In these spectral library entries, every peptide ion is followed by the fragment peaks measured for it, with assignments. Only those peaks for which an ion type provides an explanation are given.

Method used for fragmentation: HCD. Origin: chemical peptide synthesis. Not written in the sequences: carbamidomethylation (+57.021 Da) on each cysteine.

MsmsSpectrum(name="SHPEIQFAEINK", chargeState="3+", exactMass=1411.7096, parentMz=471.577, msms=[(120.081, 0.39, "imm. F"), (129.102, 0.04, "y(1)-H2O"), (147.113, 0.03, "y(1)"), (191.117, 0.02, "int(FA-CO)"), (201.088, 0.05, "int(AE)"), (219.113, 0.03, "int(FA)"), (225.099, 0.14, "b(2)"), (227.103, 0.03, "int(PE)"), (243.144, 0.02, "y(2)-H2O"), (244.129, 0.03, "y(2)-NH3"), (261.156, 0.15, "y(2)"), (282.642, 0.04, "b(5)++"), (287.663, 0.09, "y(5)++"), (337.667, 0.03, "b(6)-H2O++"), (338.159, 0.04, "b(6)-NH3++"), (340.187, 0.08, "int(PEI)"), (346.672, 0.29, "b(6)++"), (348.156, 0.04, "int(FAE)"), (357.214, 0.03, "y(3)-NH3"), (361.197, 0.14, "y(6)++"), (374.240, 0.19, "y(3)"), (411.693, 0.02, "b(7)-NH3++"), (416.222, 0.10, "y(7)-H2O++"), (420.205, 0.12, "b(7)++"), (425.227, 0.03, "y(7)++"), (451.194, 0.46, "b(4)"), (455.724, 0.06, "b(8)++"), (468.246, 0.07, "int(PEIQ)"), (485.271, 0.08, "y(4)-H2O"), (503.282, 0.46, "y(4)"), (536.283, 0.06, "a(5)"), (546.266, 0.04, "b(5)-H2O"), (564.278, 0.69, "b(5)"), (574.320, 0.74, "y(5)"), (594.816, 0.05, "y(10)++"), (664.341, 0.02, "a(6)"), (674.325, 0.03, "b(6)-H2O"), (692.336, 0.54, "b(6)"), (721.388, 1.00, "y(6)"), (822.379, 0.05, "b(7)-NH3"), (832.421, 0.16, "y(7)-NH3"), (839.406, 0.14, "b(7)"), (849.448, 0.04, "y(7)"), (910.444, 0.02, "b(8)")])
Certainty: 99%